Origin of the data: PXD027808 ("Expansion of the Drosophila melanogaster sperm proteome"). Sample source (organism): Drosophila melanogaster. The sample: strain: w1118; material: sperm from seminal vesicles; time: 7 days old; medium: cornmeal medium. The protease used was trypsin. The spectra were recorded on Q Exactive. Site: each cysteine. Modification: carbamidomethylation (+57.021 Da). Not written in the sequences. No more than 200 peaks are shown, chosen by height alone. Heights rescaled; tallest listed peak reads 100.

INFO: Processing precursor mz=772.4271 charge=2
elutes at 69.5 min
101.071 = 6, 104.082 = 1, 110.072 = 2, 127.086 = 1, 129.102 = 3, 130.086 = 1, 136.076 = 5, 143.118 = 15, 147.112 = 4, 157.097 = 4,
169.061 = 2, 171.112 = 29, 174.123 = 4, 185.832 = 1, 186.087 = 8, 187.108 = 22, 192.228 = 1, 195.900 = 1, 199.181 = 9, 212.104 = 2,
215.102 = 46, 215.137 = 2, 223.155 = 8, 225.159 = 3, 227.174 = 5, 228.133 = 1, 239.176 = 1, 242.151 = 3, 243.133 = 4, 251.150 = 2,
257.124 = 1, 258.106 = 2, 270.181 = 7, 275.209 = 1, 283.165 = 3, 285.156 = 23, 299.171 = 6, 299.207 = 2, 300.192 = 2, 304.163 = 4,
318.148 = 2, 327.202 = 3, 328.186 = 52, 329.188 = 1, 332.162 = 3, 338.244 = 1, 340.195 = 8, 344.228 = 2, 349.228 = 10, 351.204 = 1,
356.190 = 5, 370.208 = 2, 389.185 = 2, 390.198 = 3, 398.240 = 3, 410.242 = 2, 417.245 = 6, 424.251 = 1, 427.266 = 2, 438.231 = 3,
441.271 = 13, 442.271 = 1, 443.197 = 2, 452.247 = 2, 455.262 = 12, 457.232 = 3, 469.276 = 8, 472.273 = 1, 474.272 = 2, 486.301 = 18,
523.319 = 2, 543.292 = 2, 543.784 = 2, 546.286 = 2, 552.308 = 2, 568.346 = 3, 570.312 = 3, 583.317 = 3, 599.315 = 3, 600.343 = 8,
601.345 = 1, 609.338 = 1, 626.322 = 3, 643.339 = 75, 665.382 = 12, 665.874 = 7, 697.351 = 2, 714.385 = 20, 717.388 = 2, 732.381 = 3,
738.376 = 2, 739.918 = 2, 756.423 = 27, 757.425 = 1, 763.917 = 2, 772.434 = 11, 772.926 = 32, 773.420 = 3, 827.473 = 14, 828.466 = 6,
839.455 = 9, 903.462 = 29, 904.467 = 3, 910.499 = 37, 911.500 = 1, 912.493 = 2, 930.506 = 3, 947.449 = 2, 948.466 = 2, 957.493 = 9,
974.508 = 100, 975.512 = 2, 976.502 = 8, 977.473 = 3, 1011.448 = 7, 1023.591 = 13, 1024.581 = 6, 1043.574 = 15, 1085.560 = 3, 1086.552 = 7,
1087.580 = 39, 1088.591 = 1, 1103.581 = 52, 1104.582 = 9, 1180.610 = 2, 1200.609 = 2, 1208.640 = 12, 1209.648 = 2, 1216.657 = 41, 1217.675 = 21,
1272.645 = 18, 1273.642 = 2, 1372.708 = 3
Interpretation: DVIIEFLNNPNKK (prob. 99%)
Mods: none; Formula: C70H114N18O21; Error: -0.6 ppm; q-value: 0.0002; Observed mass: 1542.840 Da; Order not fixed by the main ion series: D1-V2, P10-N11
Annotation:
ion	m/z
y1+	147.112
y2+	275.209
y4+	486.301
y5+	600.343
y6+	714.385
y7+	827.473
y9+	1103.581
y10+	1216.657
y11++	665.382
b2+	215.102
b3+	328.186
b4+	441.271
b5+	570.312
b6+	717.388
y1-H2O+	129.102
y1-NH3+	130.086
y4-NH3+	469.276
y5-NH3+	583.317
y6-NH3+	697.351
y9-H2O+	1085.560
y9-NH3+	1086.552
y9-H2O++	543.292
y9-NH3++	543.784
b5-H2O+	552.308
a2+	187.108
a3+	300.192
precursor-NH3++	763.917
int PNK	340.195
b3+ iso1	329.188
b4+ iso1	442.271
y5+ iso1	601.345
y9+ iso1	1104.582
Likely also present: AVVGQIAM[+15.9949]IPELER, charge 2, m/z 771.42; its peaks: b2+ 171.112, b3+ 270.181, y2+ 304.163, b4+ 327.202, y3+ 417.245, b5+ 455.262, y4+ 546.286, b6+ 568.346, y5+ 643.339, y6+ 756.423, y7+ 903.462, y9+ 1087.580